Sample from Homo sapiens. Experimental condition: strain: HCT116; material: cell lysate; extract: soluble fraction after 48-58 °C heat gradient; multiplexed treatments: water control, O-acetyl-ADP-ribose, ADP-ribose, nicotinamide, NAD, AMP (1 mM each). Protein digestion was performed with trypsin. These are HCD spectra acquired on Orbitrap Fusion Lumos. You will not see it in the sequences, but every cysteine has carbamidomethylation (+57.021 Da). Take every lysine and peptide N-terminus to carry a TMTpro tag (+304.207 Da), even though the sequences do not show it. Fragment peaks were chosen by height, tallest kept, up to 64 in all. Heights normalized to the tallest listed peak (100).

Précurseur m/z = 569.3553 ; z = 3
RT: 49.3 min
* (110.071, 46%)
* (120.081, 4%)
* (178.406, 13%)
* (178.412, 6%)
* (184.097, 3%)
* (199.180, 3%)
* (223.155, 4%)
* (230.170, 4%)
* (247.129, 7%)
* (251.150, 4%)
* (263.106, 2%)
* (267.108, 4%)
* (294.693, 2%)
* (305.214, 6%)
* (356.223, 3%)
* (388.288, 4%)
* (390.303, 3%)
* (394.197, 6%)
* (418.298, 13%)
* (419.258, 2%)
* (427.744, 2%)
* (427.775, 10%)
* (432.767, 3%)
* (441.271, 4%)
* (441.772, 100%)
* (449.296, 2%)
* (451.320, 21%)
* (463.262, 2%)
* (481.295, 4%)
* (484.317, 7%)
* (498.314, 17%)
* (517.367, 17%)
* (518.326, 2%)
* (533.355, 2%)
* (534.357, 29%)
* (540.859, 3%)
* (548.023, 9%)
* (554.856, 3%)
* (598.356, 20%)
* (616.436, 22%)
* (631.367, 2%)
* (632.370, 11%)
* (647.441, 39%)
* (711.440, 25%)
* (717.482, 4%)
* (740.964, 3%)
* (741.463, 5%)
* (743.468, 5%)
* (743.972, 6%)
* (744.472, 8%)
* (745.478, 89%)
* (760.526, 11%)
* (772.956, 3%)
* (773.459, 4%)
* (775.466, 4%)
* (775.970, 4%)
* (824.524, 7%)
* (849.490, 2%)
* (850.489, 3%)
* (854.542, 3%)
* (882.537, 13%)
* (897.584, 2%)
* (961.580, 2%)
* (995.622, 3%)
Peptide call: IVVEHIIM(ox)K, 99%
Mods: oxidation on M8
Calculated monoisotopic mass: 1705.0457 Da
Mass error: -1.0 ppm
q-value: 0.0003
Protein: Transmembrane protein 33 (TMEM33, P57088)
Residues: 213-221
Neutral mass: 1705.044 Da
Fragment annotation: [(441.772, "b(5)++"), (745.478, "b(4)"), (110.071, "imm. H"), (647.441, "y(3)-CH4SO"), (534.357, "y(2)-CH4SO"), (711.440, "y(3)"), (616.436, "b(3)"), (451.320, "y(1)"), (598.356, "y(2)"), (517.367, "b(2)"), (498.314, "b(6)++"), (418.298, "b(1)"), (882.537, "b(5)"), (760.526, "y(4)-CH4SO"), (548.023, "precursor-CH4SO+++"), (824.524, "y(4)"), (305.214, "whole tag"), (267.108, "int. EH"), (223.155, "int. HI-CO"), (481.295, "y(5)++"), (717.482, "a(4)"), (251.150, "int. HI"), (554.856, "b(7)++"), (390.303, "a(1)"), (356.223, "y(3)++"), (854.542, "a(5)"), (432.767, "b(5)-H2O++"), (995.622, "b(6)"), (897.584, "y(5)-CH4SO"), (449.296, "y(5)-CH4SO++"), (961.580, "y(5)")]